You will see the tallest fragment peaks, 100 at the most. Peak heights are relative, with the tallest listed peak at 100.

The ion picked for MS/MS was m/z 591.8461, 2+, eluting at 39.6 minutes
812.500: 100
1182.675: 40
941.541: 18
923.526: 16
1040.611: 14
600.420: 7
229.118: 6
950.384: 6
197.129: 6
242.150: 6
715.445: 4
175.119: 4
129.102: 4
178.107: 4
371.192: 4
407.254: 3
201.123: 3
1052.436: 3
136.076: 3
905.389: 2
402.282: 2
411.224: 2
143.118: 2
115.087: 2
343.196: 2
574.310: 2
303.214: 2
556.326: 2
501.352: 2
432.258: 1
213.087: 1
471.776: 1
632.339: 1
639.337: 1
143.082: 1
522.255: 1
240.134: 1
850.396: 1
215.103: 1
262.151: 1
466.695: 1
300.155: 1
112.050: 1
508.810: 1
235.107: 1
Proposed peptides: {"AAVEPDVVVKR": "99%"}
Molecular formula: C52H91N15O16
Matched intensity: 69%
Protein's organism: Homo sapiens
Neutral mass: 1181.678 Da
Order not fixed by the main ion series: none
Fragment ions: y1 = 175.119; y2 = 303.214; y3 = 402.282; y4 = 501.352; y5 = 600.420; y6 = 715.445; y7 = 812.500; y8 = 941.541; y9 = 1040.611; y10++ = 556.326; b2 = 143.082; b3 = 242.150; b4 = 371.192; y8-H2O = 923.526; a2 = 115.087; a4 = 343.196; int. VE-CO = 201.123; int. PD = 213.087; int. DV = 215.103; int. VE = 229.118; int. AVE = 300.155; int. PDVV = 411.224

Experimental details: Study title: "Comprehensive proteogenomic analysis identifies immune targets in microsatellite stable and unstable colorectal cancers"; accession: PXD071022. The specimen is from Homo sapiens. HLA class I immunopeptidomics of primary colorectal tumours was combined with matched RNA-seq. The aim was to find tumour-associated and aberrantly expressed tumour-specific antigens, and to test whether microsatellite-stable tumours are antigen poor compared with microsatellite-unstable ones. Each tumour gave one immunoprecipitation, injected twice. Conditions of this sample: material: primary tumor tissue (colon); clinical group: colorectal adenocarcinoma; extract: HLA class I peptides (W6/32 immunoprecipitation). These peptides were analyzed without prior protease digestion. Instrument = Orbitrap Ascend.